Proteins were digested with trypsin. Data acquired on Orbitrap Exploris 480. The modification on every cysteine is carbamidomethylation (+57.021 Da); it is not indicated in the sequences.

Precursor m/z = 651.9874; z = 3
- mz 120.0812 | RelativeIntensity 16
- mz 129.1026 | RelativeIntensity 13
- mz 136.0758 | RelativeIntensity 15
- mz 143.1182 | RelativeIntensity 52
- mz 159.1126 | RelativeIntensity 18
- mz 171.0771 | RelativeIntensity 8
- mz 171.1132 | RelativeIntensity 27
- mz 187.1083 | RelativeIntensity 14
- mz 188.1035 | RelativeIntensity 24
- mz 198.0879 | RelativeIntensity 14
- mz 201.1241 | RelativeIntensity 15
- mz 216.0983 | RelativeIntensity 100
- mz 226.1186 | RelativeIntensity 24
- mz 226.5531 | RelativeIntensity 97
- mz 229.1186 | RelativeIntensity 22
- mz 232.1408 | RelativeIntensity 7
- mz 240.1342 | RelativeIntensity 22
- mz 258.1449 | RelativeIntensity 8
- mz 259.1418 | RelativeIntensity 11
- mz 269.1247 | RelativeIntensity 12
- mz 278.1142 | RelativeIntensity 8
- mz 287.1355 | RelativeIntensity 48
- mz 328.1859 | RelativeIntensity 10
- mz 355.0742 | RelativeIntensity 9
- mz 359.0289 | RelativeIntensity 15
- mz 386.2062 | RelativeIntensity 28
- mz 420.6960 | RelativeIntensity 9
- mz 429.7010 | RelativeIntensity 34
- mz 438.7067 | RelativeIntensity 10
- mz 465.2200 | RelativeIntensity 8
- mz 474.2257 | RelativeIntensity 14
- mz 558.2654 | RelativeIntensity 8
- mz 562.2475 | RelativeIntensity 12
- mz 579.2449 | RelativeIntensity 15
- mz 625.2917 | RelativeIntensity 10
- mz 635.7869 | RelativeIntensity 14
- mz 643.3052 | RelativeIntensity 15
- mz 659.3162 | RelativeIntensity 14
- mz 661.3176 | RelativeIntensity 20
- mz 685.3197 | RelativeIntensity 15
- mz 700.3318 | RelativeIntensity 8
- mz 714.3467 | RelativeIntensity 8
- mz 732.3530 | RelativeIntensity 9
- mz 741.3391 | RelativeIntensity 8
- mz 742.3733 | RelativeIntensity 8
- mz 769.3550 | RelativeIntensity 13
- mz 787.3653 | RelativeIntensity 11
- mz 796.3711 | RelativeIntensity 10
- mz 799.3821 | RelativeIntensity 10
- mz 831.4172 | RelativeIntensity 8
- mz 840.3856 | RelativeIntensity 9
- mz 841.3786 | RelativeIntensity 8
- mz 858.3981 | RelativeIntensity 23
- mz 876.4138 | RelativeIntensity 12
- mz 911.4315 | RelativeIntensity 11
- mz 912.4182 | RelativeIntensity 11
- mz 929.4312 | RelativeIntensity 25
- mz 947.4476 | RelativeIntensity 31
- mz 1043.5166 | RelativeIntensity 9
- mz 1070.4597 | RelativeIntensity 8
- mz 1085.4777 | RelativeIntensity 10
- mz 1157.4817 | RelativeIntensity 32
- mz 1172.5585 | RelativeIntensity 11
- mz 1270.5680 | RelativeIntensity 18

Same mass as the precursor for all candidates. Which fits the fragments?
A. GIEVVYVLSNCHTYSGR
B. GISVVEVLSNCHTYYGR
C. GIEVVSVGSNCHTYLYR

The answer is B.

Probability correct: 0.99
Fragment annotation:
ion	m/z
y2	232.1408
y4	558.2654
y5	659.3162
y6	796.3711
y8	1070.4597
y9	1157.4817
y9(2+)	579.2449
y10	1270.5680
y10(2+)	635.7869
y11(2+)	685.3197
y13(2+)	799.3821
b2	171.1132
b3	258.1449
b3-H2O	240.1342
a2	143.1182
VVE internal	328.1859
imm Y	136.0758